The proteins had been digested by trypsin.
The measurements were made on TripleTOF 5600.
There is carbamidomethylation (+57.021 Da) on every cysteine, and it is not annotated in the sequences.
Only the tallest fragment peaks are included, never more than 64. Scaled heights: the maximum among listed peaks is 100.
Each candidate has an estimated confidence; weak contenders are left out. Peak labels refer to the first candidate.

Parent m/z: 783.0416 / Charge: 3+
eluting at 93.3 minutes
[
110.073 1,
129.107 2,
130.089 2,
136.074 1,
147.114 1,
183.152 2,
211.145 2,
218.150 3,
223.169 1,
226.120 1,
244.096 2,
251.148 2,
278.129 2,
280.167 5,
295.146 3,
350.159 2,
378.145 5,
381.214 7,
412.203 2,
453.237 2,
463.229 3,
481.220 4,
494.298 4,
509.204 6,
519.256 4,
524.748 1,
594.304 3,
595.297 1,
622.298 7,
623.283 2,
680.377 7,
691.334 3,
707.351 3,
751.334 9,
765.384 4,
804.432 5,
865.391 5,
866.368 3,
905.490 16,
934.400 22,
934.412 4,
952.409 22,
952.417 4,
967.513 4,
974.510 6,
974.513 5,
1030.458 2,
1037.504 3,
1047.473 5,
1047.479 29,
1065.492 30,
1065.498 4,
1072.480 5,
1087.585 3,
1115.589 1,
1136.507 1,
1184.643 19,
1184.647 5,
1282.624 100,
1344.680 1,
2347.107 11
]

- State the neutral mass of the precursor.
  Evaluating 3 × (m/z − 1.00728) gives 2346.103 Da.

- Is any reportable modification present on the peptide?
  Yes, the peptide bears phosphorylation on S12.

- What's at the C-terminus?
  Residue: lysine (K).

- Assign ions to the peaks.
  y1 +K (147.114), y2 +A (218.150), y3 +Y (381.214), y4 +L (494.298), y5 +W (680.377), y7 +PQ (905.490), y8 +S[+79.9663] (1072.480), y10 +PL (1282.624), b2 +DQ (244.096), b4 +QH (509.204), b5 +L (622.298), b6 +E (751.334), b7 +N (865.391), b8 +S (952.409), b9 +I (1065.498), b17++ (1065.492), y8-H3PO4 (974.510), y9-H3PO4 (1087.585), y10-H3PO4 (1184.647), b8-H2O (934.400), b9-H2O (1047.479), b9-NH3++ (524.748), b12-H3PO4 (1344.680), a5 (594.304), a9 (1037.504), p (2347.107), internal-IP (211.145), internal-PQ (226.120), internal-HL (251.148), internal-PLS[+79.9663] (378.145), immonium H (110.073), immonium Y (136.074)

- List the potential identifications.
  DQQHLENSIPLS[+79.9663]PQWLYAK
P(correct): 0.99

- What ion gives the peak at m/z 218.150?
  Peak m/z 218.150 -> y2: the last 2 residues (AK), charge 1+.